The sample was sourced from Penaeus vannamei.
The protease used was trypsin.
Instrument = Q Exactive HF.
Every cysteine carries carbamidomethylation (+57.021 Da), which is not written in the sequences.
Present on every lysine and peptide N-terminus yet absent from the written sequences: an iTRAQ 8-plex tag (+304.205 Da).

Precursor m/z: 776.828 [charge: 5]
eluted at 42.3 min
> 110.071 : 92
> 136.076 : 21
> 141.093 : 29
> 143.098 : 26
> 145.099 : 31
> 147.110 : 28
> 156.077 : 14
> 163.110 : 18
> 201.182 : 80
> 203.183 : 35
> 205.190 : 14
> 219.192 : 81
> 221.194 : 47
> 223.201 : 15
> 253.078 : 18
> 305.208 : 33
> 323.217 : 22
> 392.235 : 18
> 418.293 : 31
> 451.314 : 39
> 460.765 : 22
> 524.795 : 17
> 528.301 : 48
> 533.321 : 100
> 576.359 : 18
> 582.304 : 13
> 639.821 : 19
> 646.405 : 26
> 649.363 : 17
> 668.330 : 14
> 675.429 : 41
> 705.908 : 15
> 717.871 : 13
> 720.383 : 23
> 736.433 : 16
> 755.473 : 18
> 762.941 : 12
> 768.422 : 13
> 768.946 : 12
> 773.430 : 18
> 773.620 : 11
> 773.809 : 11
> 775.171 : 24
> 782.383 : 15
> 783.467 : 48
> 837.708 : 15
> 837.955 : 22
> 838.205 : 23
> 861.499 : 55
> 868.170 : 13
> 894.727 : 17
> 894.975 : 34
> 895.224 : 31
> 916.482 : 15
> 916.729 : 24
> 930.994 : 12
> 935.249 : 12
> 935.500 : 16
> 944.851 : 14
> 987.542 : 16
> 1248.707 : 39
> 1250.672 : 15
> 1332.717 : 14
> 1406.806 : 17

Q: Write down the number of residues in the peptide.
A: Number of residues: 25.

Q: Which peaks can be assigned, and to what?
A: 533.32 -> b2 | 110.07 -> Imm-H | 861.50 -> y12^2+ | 528.30 -> y6^2+ | 783.47 -> b4 | 451.31 -> y1 | 418.29 -> b1 | 646.41 -> b3 | 720.38 -> b13^3+ | 460.77 -> b5^2+ | 136.08 -> Imm-Y | 639.82 -> b8^2+ | 755.47 -> a4 | 773.43 -> p-17^5+ | 392.24 -> b4^2+ | 524.80 -> b6^2+ | 649.36 -> y8^2+ | 987.54 -> y20^3+ | 736.43 -> y4 | 782.38 -> b11^2+ | 705.91 -> y9^2+ | 668.33 -> b9^2+ | 944.85 -> y19^3+ | 868.17 -> y17^3+ | 717.87 -> b10^2+ | 582.30 -> b7^2+

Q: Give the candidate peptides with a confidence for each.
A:
  LDLHHQDDGVEYKPTLIIEYRPGMK, confident

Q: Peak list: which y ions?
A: y1, y4, y6, y8, y9, y12, y17, y19 and y20.

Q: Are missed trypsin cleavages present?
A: No, none.

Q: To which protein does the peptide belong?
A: Beta-1,3-glucan-binding protein (C7M84_011247, A0A3R7M1N6), residues 377 to 401.